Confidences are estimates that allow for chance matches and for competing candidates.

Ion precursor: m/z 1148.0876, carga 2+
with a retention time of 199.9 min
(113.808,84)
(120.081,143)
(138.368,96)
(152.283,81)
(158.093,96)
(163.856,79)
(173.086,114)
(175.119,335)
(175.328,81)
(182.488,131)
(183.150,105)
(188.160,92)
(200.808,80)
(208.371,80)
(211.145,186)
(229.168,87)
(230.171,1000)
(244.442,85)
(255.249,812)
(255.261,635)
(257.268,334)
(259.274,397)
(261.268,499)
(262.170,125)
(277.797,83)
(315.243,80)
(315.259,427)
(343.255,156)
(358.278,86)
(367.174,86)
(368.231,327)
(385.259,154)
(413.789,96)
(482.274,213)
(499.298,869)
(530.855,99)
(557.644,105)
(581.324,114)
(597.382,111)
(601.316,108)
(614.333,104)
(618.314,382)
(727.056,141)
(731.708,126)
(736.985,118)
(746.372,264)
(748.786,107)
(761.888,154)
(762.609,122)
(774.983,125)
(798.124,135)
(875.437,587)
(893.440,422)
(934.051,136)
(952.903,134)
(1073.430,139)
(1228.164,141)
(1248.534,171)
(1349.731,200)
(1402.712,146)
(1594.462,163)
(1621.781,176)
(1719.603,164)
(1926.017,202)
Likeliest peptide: (tmt)-IC(cam)DAGFLSVLDFNDNPLR - confident
PTMs: a TMT 6/10/11-plex tag on the N-terminus and carbamidomethylation on C2
Molecular formula: C99[13C]4H160N25[15N]O31S
Monoisotopic mass: 2294.1568 Da
Precursor error: +1.7 ppm
Matched intensity: 41%
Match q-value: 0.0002
Matched peaks: 120.081 is imm(F); 158.093 is y1-NH3+; 175.119 is y1+; 230.171 is whole tag; 315.259 is a1+; 343.255 is b1+; 368.231 is y3-NH3+; 385.259 is y3+; 482.274 is y4-NH3+; 499.298 is y4+; 614.333 is y5+; 618.314 is b3+; 746.372 is b5+; 875.437 is y7+; 893.440 is b6+

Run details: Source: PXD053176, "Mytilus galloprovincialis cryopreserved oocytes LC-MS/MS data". In terms of species, the sample is from Mytilus galloprovincialis. Experimental condition: material: oocytes; multiplexed conditions: seawater control, DMSO 1.5 M, ethylene glycol 1.5 M, each cryoprotectant with flash freezing or monitored slow freezing; fraction: 6. The enzyme used for digestion was trypsin. The instrument used was LTQ Orbitrap Elite.